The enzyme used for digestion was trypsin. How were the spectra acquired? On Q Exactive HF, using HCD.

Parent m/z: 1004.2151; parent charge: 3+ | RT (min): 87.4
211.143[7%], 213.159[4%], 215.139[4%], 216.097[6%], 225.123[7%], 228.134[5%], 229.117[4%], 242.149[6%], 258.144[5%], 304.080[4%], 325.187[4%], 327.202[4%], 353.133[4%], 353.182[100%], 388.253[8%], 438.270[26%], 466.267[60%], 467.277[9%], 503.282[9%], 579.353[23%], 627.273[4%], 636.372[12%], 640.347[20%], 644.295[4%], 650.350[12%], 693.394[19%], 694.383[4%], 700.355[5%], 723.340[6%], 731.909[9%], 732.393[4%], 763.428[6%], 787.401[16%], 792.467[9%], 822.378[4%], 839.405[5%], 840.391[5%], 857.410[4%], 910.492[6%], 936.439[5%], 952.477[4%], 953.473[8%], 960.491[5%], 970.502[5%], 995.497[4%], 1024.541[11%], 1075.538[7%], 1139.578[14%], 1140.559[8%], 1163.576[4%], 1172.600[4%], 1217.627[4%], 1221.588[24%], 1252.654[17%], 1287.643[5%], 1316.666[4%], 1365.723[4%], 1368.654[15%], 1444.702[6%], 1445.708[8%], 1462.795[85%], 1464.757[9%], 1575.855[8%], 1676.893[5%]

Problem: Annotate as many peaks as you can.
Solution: 211.143 -> int LP; 213.159 -> int VI; 215.139 -> int TL; 216.097 -> int NT; 225.123 -> b2; 228.134 -> int IN; 229.117 -> int LD; 242.149 -> int LQ; 258.144 -> y2-NH3; 325.187 -> a3; 327.202 -> int VIN; 353.182 -> b3; 388.253 -> y3; 438.270 -> a4; 466.267 -> b4; 503.282 -> y4; 579.353 -> b5; 636.372 -> b6; 650.350 -> y5; 693.394 -> b7; 731.909 -> y12++; 763.428 -> y6; 792.467 -> b8; 910.492 -> y7; 1024.541 -> y8; 1139.578 -> y9; 1252.654 -> y10; 1365.723 -> y11; 1462.795 -> y12; 1575.855 -> y13; 1676.893 -> y14

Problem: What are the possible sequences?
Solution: [Gln->pyro-Glu]-QLQILGGVINNSNTLPILDNFLFDLQK (very strong)

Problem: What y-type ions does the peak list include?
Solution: y3, y4, y5, y6, y7, y8, y9, y10, y11, y12, y13 and y14.